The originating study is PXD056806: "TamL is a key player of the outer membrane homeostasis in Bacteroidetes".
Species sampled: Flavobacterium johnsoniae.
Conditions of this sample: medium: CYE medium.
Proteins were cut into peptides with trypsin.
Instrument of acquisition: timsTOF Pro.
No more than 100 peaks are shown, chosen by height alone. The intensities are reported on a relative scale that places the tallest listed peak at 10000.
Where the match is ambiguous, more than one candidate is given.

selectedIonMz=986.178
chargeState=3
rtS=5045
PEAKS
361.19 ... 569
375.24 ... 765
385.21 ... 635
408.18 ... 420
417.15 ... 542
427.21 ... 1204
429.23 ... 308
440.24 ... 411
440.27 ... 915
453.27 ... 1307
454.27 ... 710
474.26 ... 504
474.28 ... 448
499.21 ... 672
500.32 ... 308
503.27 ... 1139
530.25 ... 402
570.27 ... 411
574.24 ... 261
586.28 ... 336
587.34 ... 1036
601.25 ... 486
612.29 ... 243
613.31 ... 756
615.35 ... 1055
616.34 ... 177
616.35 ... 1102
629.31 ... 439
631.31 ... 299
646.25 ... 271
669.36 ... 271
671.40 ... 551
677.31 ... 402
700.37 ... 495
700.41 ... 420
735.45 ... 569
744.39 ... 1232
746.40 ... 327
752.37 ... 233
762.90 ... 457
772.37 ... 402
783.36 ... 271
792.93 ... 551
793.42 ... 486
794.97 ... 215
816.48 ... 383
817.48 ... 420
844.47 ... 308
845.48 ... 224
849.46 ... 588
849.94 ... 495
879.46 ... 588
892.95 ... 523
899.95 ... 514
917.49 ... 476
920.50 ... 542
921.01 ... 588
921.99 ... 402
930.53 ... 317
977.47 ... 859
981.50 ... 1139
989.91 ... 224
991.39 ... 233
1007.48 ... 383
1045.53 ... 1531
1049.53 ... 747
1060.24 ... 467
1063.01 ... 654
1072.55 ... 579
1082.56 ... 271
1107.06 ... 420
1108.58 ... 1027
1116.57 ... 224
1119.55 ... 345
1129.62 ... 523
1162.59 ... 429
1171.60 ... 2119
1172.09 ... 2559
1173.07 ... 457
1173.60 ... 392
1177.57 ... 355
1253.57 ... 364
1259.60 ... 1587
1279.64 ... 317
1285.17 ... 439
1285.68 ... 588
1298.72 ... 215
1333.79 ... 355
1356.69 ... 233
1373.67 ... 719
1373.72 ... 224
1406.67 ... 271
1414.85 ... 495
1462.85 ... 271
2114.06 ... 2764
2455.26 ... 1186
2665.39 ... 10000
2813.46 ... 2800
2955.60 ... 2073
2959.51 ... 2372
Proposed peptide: SGFPLIEVNC(cam)AAIPSELIESELFGHVK
How sure: 0.90
Formula: C134H210N32O41S | Calculated monoisotopic mass: 2955.5052 Da | Intensity explained: 42% | Bonds covered: 11 of 26 | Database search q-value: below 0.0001 | Protein: DNA-binding transcriptional response regulator, NtrC family, contains REC, AAA-type ATPase, and a Fis-type DNA-binding domains (SAMN05444388_102628, A0A1M5JPQ4) | Residues: 189-215 | Protein's organism: Flavobacterium johnsoniae | Observed mass: 2955.512 Da | Order taken from the database: S1-F3, P4-L5, N9-C10, P14-I18, E19-E21, F23-K27
Fragment matches:
int NC(cam)AA: 417.15
int PLIE: 453.27
int PLIE iso1: 454.27
y5: 587.34
b6: 615.35
y6: 700.41
b7: 744.39
y14++: 792.93
y14++ iso1: 793.42
y15++: 849.46
y17++: 920.50
y17++ iso1: 921.01
y9: 1045.53
y20++: 1107.06
y21-H2O++: 1162.59
y21++: 1171.60
y21++ iso1: 1172.09
b12: 1259.60
y19: 2114.06
y22: 2455.26
y24: 2665.39